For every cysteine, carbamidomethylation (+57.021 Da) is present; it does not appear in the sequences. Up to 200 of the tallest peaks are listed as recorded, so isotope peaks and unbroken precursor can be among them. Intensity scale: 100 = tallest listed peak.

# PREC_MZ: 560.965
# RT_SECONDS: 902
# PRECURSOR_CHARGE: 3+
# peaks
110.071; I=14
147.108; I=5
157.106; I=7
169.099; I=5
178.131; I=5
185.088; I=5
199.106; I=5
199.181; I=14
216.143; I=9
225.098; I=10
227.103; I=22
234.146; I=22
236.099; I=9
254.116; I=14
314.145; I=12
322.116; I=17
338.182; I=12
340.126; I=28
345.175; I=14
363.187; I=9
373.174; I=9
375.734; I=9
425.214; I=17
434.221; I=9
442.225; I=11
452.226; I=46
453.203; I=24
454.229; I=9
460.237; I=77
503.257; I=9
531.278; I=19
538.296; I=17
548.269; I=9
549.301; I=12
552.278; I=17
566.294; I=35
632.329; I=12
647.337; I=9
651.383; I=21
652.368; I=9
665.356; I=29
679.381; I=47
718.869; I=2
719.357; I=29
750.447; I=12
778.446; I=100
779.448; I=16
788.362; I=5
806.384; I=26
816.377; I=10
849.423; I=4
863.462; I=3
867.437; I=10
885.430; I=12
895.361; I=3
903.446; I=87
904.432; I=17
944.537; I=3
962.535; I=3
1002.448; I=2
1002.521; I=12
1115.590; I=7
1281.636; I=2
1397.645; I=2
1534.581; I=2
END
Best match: LLDSHLVPSSTAPESK [99%]
Mods: none; Elemental formula: C73H121N19O26; Theoretical neutral mass: 1679.8730 Da; Backbone bonds with an ion: 10 of 15; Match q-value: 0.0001; Observed mass: 1679.873 Da; Residues the ladder does not order: L1-H5, S15-K16
Ions assigned:
* 234.146 = y2
* 363.187 = y3
* 460.237 = y4
* 531.278 = y5
* 632.329 = y6
* 719.357 = y7
* 806.384 = y8
* 903.446 = y9
* 452.226 = y9++
* 1002.521 = y10
* 1115.590 = y11
* 566.294 = b5
* 679.381 = b6
* 778.446 = b7
* 962.535 = b9
* 345.175 = y3-H2O
* 442.225 = y4-H2O
* 885.430 = y9-H2O
* 549.301 = y11-H2O++
* 718.869 = y14-H2O++
* 944.537 = b9-H2O
* 199.181 = a2
* 538.296 = a5
* 651.383 = a6
* 750.447 = a7
* 169.099 = int. AP
* 225.098 = int. SH
* 227.103 = int. PE
* 322.116 = int. DSH-H2O
* 338.182 = int. SHL
* 340.126 = int. DSH
* 373.174 = int. PSST
* 110.071 = imm. H
* 779.448 = b7 M+1

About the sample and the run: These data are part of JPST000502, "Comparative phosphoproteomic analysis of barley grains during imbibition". The protease used was trypsin. Measurements were performed with TripleTOF 5600 as the instrument.